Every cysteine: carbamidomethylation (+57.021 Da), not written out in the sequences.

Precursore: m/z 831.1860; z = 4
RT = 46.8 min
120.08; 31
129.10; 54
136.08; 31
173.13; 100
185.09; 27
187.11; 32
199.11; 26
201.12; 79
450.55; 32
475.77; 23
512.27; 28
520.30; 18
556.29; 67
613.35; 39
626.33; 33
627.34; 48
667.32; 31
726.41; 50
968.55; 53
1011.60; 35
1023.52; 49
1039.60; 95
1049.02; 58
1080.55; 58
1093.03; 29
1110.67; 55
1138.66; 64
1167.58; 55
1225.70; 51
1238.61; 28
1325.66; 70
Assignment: TVIRLPSGSGAVSPTTGSAGSISASGPELQGAGHSK
Assignment confidence: 90%
Close rivals: none close
Theoretical neutral mass: 3320.6961 Da | Cleavages seen: 11 of 35 | Source protein: AHNAK nucleoprotein (AHNAK, A0A3Q2HJF2) | Location: 205-240 | Taxon: Equus caballus | Observed mass: 3320.715 Da | Residues whose order the peaks leave open: T1-V2, I3-G10, P14-I22, P27-Q30, G31-K36
Matched peaks:
mz,ion
556.29,y(6)
1023.52,y(10)
512.27,y(10)++
1080.55,y(11)
1167.58,y(12)
1238.61,y(13)
1325.66,y(14)
1049.02,y(23)++
201.12,b(2)
968.55,b(10)
1039.60,b(11)
520.30,b(11)++
1138.66,b(12)
1225.70,b(13)
613.35,b(13)++
129.10,y(1)-H2O
475.77,b(10)-H2O++
173.13,a(2)
1011.60,a(11)
1110.67,a(12)
185.09,internal PS
187.11,internal VS
199.11,internal PT

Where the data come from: The biological material was derived from Equus caballus. Sample conditions: material: synovial fluid; extract: ProteoMiner depleted. Digested with trypsin. Instrument | Q Exactive.